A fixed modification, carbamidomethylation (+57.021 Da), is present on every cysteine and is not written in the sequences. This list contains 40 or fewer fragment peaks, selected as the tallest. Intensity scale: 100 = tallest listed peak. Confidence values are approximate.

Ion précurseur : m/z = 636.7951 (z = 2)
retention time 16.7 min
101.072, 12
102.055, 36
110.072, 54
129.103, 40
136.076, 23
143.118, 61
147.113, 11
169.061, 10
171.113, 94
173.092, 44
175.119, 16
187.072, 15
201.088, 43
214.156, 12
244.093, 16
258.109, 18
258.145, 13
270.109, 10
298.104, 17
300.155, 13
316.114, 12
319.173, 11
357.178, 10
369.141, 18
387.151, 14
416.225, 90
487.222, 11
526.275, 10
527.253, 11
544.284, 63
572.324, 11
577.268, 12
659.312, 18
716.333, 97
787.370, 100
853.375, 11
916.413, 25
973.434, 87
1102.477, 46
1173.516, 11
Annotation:
101.072,immonium Q
102.055,immonium E
143.118,a2
169.061,internal EG-H2O
171.113,b2
173.092,internal AE-CO
175.119,y1
187.072,internal EG
201.088,internal AE
244.093,internal DQ
258.109,internal AEG
298.104,internal EGE-H2O
300.155,b3
316.114,internal EGE
319.173,y3
357.178,b4
387.151,internal AEGE
416.225,y4
487.222,y10^2
526.275,y5-H2O
527.253,y5-NH3
544.284,y5
659.312,y6
716.333,y7
787.370,y8
916.413,y9
973.434,y10
1102.477,y11
1173.516,y12
Assignment: VAEGEAGDQPGSR, confident
Elemental formula: C50H81N17O22
Calculated mass: 1271.5742 Da
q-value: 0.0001
From protein: Target of EGR1 protein 1 (Toe1, Q9D2E2)
Protein's organism: Mus musculus

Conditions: Organism(s): Mus musculus. Experimental condition: strain: T. gondii ME49 expressing GFP and luciferase; material: bone marrow-derived dendritic cells; treatment: Toxoplasma gondii infection; time: 2 h post-infection. Cleaved with trypsin. Setup: Q Exactive HF, HCD.